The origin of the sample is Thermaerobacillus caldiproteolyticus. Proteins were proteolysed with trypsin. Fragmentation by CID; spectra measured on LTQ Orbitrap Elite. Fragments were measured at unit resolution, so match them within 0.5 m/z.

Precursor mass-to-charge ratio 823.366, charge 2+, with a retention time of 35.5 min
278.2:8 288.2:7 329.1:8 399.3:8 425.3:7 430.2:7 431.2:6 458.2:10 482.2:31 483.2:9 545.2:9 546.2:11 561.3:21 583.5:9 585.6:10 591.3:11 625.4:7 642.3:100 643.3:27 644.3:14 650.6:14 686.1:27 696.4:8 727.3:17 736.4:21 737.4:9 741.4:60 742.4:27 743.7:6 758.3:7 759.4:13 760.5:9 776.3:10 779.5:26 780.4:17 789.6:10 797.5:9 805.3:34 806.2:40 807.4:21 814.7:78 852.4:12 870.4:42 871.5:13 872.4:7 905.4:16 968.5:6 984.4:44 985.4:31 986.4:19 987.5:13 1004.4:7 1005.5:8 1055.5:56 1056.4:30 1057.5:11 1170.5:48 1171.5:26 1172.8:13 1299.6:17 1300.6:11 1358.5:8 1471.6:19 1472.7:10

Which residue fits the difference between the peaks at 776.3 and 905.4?
The residue mass of glutamate (E) is 129.0, which matches the gap of 129.1.

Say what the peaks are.
288.2 y2
425.3 y3
482.2 y4
642.3 y5
741.4 y6
870.4 y7
984.4 y8
1055.5 y9
1170.5 y10
1299.6 y11
591.3 b6
776.3 b8
905.4 b9
1004.4 b10
1358.5 b13
625.4 y5-17
852.4 y7-18
329.1 b4-18
458.2 b5-18
758.3 b8-18
727.3 y13-18^2 or b14-18^2
736.4 y13^2 or b14^2
1471.6 y13 or b14
814.7 precursor-18^2
483.2 y4 13C
643.3 y5 13C
742.4 y6 13C
871.5 y7 13C
985.4 y8 13C
1056.4 y9 13C
1171.5 y10 13C
1300.6 y11 13C

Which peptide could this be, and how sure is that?
SSTAEDANEVC[+57.0215]GHIR
P(correct): 99%